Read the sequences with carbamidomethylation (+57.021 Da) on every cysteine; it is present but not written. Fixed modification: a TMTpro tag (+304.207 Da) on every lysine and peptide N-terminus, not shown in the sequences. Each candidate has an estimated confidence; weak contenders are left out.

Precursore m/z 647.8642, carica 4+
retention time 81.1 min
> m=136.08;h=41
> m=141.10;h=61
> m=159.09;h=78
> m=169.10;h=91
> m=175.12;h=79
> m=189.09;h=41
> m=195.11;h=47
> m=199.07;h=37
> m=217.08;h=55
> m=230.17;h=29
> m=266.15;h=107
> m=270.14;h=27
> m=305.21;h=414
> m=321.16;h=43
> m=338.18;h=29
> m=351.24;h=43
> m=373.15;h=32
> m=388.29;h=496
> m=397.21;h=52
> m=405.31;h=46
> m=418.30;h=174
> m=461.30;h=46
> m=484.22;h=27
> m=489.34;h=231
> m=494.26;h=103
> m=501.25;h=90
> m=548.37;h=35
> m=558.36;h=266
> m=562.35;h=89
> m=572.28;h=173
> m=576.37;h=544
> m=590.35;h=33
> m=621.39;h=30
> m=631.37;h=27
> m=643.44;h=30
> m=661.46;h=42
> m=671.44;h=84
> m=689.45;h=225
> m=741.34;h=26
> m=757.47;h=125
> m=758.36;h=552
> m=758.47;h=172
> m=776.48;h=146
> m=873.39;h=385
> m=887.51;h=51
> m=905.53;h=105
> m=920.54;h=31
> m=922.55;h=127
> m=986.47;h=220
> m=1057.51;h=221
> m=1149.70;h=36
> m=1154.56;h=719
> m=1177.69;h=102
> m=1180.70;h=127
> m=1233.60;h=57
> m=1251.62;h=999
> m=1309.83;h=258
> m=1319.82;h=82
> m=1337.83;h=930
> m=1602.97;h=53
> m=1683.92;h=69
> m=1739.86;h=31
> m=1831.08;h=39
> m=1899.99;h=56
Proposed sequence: LASLSEKPPAIDWAYYR, 99%
Mods: only the fixed ones
Molecular formula: C109[13C]14H188N24[15N]4O32
Precursor error: -0.7 ppm
Matched intensity: 87%
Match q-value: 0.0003
Measured neutral mass: 2587.428 Da
Fragment ions:
imm Y: 136.08
internal-PA-CO: 141.10
imm W: 159.09
internal-PA: 169.10
y1: 175.12
internal-SE-CO: 189.09
internal-PP: 195.11
internal-SE-H2O: 199.07
internal-SE: 217.08
internal-PPA: 266.15
whole tag: 305.21
y2-NH3: 321.16
y2: 338.18
internal-DWA: 373.15
internal-PAID: 397.21
b1: 418.30
y3-NH3: 484.22
b2: 489.34
internal-PPAID: 494.26
y3: 501.25
a3: 548.37
b3-H2O: 558.36
internal-EK: 562.35
y4: 572.28
b3: 576.37
a4: 661.46
b4-H2O: 671.44
b4: 689.45
y5-NH3: 741.34
b9-H2O++: 757.47
y5: 758.36
b5-H2O: 758.47
b5: 776.48
y6: 873.39
b6-H2O: 887.51
b6: 905.53
y7: 986.47
y8: 1057.51
y9: 1154.56
y10-H2O: 1233.60
y10: 1251.62
a7: 1309.83
b7-H2O: 1319.82
b7: 1337.83
b10: 1602.97
y11: 1683.92
b12: 1831.08
y13: 1899.99

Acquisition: The sample material stems from Rattus norvegicus. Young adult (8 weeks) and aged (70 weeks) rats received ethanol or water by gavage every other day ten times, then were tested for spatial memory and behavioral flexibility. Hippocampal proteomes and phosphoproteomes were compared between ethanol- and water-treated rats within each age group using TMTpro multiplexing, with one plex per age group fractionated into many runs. Digestion protease: trypsin. The instrument in this experiment was Q Exactive HF.